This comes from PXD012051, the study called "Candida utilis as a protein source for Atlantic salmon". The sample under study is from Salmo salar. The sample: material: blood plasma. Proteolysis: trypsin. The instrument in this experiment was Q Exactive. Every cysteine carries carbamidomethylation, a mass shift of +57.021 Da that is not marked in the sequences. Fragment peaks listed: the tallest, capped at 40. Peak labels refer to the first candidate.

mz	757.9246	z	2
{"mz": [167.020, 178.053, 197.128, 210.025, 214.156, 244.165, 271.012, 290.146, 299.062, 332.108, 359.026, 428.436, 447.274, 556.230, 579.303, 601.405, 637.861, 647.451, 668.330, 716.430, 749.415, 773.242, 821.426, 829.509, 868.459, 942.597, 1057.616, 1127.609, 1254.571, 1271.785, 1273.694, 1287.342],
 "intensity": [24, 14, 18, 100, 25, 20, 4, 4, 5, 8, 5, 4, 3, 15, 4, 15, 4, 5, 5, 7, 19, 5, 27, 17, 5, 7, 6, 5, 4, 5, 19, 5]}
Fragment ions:
  214.156 a2
  332.108 int SED
  556.230 b5-NH3
  601.405 y5
  668.330 b6-H2O
  716.430 y6
  749.415 precursor-NH3^2
  829.509 y7
  942.597 y8
  1057.616 y9
  1273.694 y11
Peptide: QLSEDILDKQVVK
Estimated probability: 0.99
Mods: none
Formula: C66H115N17O23
Calculated monoisotopic mass: 1513.8352 Da
Intensity explained: 34%
Bond coverage: 6 of 12
From protein: Apolipoprotein B-100 (LOC106571178, A0A1S3M854)
Neutral mass: 1513.835 Da
Order not shown by the fragments: Q1-L2, S3-E4, K9-K13